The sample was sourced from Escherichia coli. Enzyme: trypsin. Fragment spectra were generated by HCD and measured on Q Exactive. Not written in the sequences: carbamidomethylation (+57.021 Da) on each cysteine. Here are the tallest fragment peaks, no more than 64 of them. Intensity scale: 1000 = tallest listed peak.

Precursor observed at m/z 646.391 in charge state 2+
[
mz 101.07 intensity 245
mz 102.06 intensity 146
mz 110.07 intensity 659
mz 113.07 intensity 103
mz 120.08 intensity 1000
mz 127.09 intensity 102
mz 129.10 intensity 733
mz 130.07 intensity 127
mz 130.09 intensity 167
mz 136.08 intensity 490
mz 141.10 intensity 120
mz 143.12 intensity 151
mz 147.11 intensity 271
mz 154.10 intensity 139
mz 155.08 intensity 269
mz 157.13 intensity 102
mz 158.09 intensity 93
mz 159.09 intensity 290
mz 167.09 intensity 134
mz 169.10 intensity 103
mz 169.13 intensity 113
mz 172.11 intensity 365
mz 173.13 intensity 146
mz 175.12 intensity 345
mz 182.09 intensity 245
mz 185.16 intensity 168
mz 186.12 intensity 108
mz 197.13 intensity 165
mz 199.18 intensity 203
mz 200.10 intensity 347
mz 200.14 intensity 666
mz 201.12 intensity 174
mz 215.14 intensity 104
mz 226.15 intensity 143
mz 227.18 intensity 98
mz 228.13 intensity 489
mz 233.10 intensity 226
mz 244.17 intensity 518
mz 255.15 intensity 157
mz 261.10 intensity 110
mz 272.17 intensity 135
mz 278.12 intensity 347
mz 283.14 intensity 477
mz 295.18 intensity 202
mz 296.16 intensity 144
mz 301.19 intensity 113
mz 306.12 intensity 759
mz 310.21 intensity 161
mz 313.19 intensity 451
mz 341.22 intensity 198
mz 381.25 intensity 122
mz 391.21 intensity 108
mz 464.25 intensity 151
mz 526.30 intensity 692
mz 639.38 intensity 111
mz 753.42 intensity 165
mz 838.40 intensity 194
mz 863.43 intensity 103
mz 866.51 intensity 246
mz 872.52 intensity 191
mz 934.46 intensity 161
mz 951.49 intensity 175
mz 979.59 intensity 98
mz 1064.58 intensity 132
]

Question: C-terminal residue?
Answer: Lysine (K).

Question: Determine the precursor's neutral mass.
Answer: The m/z less the proton mass (1.00728), all multiplied by 2, is 1290.767 Da.

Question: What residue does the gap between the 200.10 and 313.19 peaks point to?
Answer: Difference 113.09, in line with leucine or isoleucine (L/I) (residue mass 113.08).

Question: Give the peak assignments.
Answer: 147.11 [y1], 244.17 [y2], 526.30 [y5], 639.38 [y6], 753.42 [y7], 866.51 [y8], 979.59 [y9], 200.10 [b2], 313.19 [b3], 129.10 [y1-H2O], 130.09 [y1-NH3], 226.15 [y2-H2O], 182.09 [b2-H2O], 295.18 [b3-H2O], 296.16 [b3-NH3], 101.07 [a1], 172.11 [a2], 283.14 [internal-PGQ], 341.22 [internal-ILN]

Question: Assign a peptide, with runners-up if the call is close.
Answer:
- QALILNLPGQPK [99%]

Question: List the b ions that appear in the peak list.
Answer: b2 and b3.

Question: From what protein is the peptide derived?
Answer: Molybdopterin adenylyltransferase (mog, P0AF04), residues 126 to 137.

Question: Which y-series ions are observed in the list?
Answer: y1, y2, y5, y6, y7, y8 and y9.